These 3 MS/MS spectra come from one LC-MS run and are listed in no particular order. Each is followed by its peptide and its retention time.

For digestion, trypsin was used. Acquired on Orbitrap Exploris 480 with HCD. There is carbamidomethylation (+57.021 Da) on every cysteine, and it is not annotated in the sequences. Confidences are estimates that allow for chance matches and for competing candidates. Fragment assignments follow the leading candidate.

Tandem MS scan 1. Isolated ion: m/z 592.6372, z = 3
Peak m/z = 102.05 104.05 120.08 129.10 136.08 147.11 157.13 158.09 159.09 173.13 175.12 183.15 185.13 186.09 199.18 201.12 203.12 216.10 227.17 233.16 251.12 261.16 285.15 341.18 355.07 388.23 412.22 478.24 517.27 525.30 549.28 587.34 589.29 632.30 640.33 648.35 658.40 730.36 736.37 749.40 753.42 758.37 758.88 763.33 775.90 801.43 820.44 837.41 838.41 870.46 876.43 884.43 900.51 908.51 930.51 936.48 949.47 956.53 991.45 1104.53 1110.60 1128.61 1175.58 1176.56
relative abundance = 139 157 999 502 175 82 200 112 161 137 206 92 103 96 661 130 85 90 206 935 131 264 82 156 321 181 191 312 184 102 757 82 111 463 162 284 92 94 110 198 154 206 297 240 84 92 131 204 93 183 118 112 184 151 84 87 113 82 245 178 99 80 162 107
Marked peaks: {"imm(E)": 102.05, "imm(M)": 104.05, "imm(F)": 120.08, "y1-NH3": 158.09, "y1": 175.12, "a2": 233.16, "b2": 261.16, "internal PDK": 341.18, "y4": 388.23, "internal PDKA": 412.22, "y5": 517.27, "internal PDKAI": 525.30, "y6": 632.30, "internal PDKAID": 640.33, "b13 2+": 730.36, "y14 2+": 758.37, "y14 2+ M+1": 758.88, "y7": 763.33, "y8": 876.43, "y9": 991.45, "y10": 1104.53, "y11": 1175.58}
Best candidate: FLPDKAIDLMDEAAAR (0.99)
Probable second peptide in the scan: LITEKEIEATVATMAR (3+), giving b2 227.17, y4 478.24, y5 549.28, y6 648.35, y7 749.40, y8 820.44, y9 949.47, b8 956.53, b10 1128.61
Recorded at 101.9 min

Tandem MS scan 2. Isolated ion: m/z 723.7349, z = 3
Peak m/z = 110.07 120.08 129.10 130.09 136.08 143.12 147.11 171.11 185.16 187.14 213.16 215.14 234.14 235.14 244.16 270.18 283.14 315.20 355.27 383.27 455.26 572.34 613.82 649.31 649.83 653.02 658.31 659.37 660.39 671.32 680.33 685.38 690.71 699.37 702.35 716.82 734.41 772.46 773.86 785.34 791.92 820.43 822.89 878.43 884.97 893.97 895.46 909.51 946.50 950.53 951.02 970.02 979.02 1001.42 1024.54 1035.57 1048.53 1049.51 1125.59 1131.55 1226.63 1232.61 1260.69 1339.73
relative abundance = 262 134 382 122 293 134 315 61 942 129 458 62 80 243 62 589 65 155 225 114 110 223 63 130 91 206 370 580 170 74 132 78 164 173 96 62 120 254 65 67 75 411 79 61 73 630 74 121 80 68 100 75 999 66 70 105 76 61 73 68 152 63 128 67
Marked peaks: {"imm(H)": 110.07, "imm(F)": 120.08, "y1-H2O": 129.10, "y1-NH3": 130.09, "internal LG-CO": 143.12, "y1": 147.11, "internal LG": 171.11, "a2": 185.16, "internal IT-CO": 187.14, "b2": 213.16, "internal IT": 215.14, "b3": 270.18, "a4": 355.27, "b4": 383.27, "y9 2+": 455.26, "y6": 572.34, "y12 2+": 613.82, "y19 3+": 653.02, "y7": 659.37, "y20 3+": 690.71, "b13 2+": 699.37, "y14 2+": 734.41, "y8": 772.46, "y15 2+": 791.92, "y16 2+": 820.43, "y17-H2O 2+": 884.97, "y17 2+": 893.97, "y9": 909.51, "b19-H2O 2+": 946.50, "y19-H2O 2+": 970.02, "y19 2+": 979.02, "y10": 1024.54, "y20 2+": 1035.57, "y11": 1125.59, "y12": 1226.63, "b12": 1260.69, "y13": 1339.73}
Best candidate: VLGLFGDKITTDHISPAGSIK (0.99)
Recorded at 91.1 min

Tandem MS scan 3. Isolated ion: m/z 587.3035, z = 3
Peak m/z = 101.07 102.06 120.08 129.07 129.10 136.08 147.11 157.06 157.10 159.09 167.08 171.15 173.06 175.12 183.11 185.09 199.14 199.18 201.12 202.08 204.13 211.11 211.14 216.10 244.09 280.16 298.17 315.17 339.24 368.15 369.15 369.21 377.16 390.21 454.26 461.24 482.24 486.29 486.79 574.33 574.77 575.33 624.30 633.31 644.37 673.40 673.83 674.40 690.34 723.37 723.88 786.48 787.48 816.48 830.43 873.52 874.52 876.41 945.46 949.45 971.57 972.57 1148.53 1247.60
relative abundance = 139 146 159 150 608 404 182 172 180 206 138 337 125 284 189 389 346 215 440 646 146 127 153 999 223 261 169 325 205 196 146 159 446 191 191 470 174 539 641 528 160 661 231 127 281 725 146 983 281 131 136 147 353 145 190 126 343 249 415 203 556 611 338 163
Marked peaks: {"imm(Q)": 101.07, "imm(E)": 102.06, "y1-H2O": 129.10, "y1": 147.11, "imm(W)": 159.09, "y2": 204.13, "b2": 216.10, "b3": 315.17, "y11 2+": 574.77, "y12 2+": 624.30, "y6": 633.31, "y13 2+": 673.83, "y7": 690.34, "y14 2+": 723.37, "y14 2+ M+1": 723.88, "y8": 876.41, "y11": 1148.53, "y12": 1247.60}
Best candidate: TNVVVVGSQWGDEGKGK (0.99)
Probable second peptide in the scan: SNPSIVIASAGR (2+), giving y1 175.12, b2 202.08, y4 390.21, y5 461.24, y6 574.33, y7 673.40, y8 786.48, y9 873.52
Recorded at 62.7 min